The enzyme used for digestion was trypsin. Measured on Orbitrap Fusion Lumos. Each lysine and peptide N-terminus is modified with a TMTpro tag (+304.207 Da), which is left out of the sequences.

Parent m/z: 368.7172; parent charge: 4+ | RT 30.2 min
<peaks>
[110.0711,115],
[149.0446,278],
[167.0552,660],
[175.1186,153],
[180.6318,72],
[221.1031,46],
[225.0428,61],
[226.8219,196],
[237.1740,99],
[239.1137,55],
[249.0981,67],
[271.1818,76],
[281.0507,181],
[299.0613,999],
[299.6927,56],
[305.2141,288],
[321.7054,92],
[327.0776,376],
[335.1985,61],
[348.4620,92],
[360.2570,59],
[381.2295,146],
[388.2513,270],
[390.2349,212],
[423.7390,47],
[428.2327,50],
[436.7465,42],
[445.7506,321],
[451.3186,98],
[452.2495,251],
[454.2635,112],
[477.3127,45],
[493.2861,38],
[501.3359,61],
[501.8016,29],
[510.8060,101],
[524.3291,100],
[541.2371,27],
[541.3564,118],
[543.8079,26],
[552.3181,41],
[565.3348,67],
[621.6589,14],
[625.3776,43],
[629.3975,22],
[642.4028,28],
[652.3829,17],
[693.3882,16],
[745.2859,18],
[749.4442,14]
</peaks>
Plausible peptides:
* M(ox)LQHTPIRR (prob. 99%)
Mods: oxidation on M1; Elemental formula: C57[13C]7H111N19[15N]2O16S; Monoisotopic mass: 1470.8414 Da; Precursor mass error: -1.2 ppm; Explained intensity: 36%; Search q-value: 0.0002; Precursor neutral mass: 1470.840 Da; Order not shown by the fragments: P6-R8
Assignments:
imm. H	110.0711
y1	175.1186
y4++	271.1818
whole tag	305.2141
y5++	321.7054
y6-H2O++	381.2295
y6++	390.2349
y7-NH3++	445.7506
b1	452.2495
y7++	454.2635
b2-CH4SO	501.3359
y8-H2O++	501.8016
y8++	510.8060
y4-NH3	524.3291
y4	541.3564
b2	565.3348
y5-NH3	625.3776
b3-CH4SO	629.3975
y5	642.4028
b3	693.3882